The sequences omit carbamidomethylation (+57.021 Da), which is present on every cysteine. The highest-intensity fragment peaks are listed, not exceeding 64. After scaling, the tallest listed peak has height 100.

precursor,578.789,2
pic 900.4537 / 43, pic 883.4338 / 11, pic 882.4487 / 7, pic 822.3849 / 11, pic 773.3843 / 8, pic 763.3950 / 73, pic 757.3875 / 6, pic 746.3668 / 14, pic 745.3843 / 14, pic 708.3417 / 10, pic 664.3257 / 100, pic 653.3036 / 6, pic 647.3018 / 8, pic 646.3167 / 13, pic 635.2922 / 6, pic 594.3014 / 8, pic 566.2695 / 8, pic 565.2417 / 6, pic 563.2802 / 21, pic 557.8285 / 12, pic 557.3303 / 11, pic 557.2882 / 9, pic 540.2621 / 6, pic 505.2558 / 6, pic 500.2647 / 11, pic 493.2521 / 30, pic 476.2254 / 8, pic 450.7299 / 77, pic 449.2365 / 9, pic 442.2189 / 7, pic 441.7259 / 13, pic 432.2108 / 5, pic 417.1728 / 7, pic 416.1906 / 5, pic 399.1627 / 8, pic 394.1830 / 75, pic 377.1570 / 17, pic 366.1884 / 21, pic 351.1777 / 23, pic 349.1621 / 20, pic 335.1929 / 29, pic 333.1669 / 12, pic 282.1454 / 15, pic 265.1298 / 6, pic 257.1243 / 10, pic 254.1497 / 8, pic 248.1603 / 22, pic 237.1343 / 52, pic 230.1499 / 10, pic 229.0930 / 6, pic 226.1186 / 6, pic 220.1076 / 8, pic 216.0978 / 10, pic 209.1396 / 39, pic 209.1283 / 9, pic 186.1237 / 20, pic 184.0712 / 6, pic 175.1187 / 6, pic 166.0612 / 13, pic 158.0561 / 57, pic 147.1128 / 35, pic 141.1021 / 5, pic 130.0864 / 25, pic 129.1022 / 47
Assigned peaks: {"y1 +K": 147.1128, "y2 +T": 248.1603, "y3 +S": 335.1929, "y4 +N": 449.2365, "y5 +N": 563.2802, "y5^2+": 282.1454, "y6 +T": 664.3257, "y7 +V": 763.3950, "y8 +H": 900.4537, "y8^2+": 450.7299, "y9^2+ +V": 500.2647, "b1 +[Carbamyl]-N": 158.0561, "b2 +V": 257.1243, "b3 +H": 394.1830, "b4 +V": 493.2521, "b5 +T": 594.3014, "b6 +N": 708.3417, "b7 +N": 822.3849, "y1-H2O": 129.1022, "y1-NH3": 130.0864, "y2-H2O": 230.1499, "y4-NH3": 432.2108, "y6-H2O": 646.3167, "y6-NH3": 647.3018, "y7-H2O": 745.3843, "y7-NH3": 746.3668, "y8-H2O": 882.4487, "y8-NH3": 883.4338, "y8-H2O^2+": 441.7259, "y8-NH3^2+": 442.2189, "b3-NH3": 377.1570, "b4-NH3": 476.2254, "a3": 366.1884, "int VH-CO": 209.1396, "int TN": 216.0978, "int NN": 229.0930, "int VH": 237.1343, "int TNNS": 417.1728}
Interpretation: [Carbamyl]-NVHVTNNSTK (0.99)
PTMs: carbamylation on the N-terminus
Chemical formula: C46H77N17O18
Explained intensity: 80%
Bonds covered: 9 of 9
Source protein: Beta-arrestin-2 (ARRB2, P32121)
Residues: 218-227
Species: Homo sapiens

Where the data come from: This sample is of Homo sapiens origin. Sample conditions: clinical group: histologically normal; time: adult; material: monocytes; extract: basic reversed-phase peptide fractionation; method: basic reversed-phase fractionation, LTQ Orbitrap Elite; fraction: 08. Which fragmentation method? HCD.